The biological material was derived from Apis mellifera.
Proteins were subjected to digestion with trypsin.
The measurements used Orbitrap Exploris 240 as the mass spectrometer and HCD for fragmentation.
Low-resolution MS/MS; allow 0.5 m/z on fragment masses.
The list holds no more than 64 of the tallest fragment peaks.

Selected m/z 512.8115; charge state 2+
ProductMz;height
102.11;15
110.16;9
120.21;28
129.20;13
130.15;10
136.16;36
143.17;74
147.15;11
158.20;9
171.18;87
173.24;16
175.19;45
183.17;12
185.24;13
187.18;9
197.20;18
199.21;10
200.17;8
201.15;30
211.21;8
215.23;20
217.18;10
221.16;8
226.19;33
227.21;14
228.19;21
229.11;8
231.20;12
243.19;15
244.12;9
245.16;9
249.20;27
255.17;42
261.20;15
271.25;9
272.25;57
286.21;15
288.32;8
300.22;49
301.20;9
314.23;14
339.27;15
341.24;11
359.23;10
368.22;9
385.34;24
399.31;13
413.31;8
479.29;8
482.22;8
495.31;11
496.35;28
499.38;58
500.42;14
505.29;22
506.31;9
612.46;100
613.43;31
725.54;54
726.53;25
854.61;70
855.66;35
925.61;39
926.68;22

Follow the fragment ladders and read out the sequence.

For precursor m/z 512.8115 and charge 2+: neutral mass 1023.608 Da.

y-ion ladder, read starting at the C-terminus, from H2O plus a proton (19.018):
y1 175.19: +156.17 = R
y3 385.34: +210.15 = maybe L/I + P; order not shown
y4 499.38: +114.04 = N
y5 612.46: +113.08 = L/I
y6 725.54: +113.08 = L/I
y7 854.61: +129.07 = E
y8 925.61: +71.00 = A
What remains between the final y ion and the whole peptide (MH+)? 99.01 = V

b ions in order from the N-terminus, measured from a proton (1.007):
b2 171.18: +170.17 = maybe A + V, or G + L/I; order not shown
b3 300.22: +129.04 = E
b4 413.31: +113.09 = L/I

Sequence with mass gaps: VAELLN<gap 210.15>R. Read L as L or I.

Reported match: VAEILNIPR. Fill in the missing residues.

IP weighs 210.137, for the gap of 210.15.
Its calculated mass is 1023.608 Da, and the precursor gives 1023.608.

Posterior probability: 0.99
Ions assigned: 143.17 = a2 | 158.20 = y1-NH3 | 171.18 = b2 | 175.19 = y1 | 255.17 = y2-NH3 | 272.25 = y2 or a3 | 300.22 = b3 | 385.34 = y3 | 413.31 = b4 | 482.22 = y4-NH3 | 499.38 = y4 | 500.42 = y4 isotope | 612.46 = y5 | 613.43 = y5 isotope | 725.54 = y6 | 726.53 = y6 isotope | 854.61 = y7 | 855.66 = y7 isotope | 925.61 = y8 | 926.68 = y8 isotope